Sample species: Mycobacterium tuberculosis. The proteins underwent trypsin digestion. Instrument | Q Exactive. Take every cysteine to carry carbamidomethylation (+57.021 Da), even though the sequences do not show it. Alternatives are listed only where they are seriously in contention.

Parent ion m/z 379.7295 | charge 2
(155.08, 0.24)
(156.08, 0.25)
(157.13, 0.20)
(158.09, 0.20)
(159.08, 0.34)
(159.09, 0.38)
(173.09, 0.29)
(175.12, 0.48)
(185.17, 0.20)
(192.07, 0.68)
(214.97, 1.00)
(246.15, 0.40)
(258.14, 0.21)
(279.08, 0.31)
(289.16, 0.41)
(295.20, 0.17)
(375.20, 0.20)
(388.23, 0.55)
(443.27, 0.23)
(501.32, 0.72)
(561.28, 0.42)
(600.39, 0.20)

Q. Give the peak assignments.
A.
y1+ +R	175.12
y3+ +GG	289.16
y4+ +V	388.23
y5+ +L	501.32
y6+ +V	600.39
b2+ +TG	159.08
y1-NH3+	158.09

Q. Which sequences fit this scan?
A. TGVLVGGR
How sure: 99%

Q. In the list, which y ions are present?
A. y1, y3, y4, y5 and y6.

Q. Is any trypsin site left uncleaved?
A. No, none.

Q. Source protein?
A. NADH-quinone oxidoreductase subunit G (nuoG, P9WIV9), residues 329 to 336.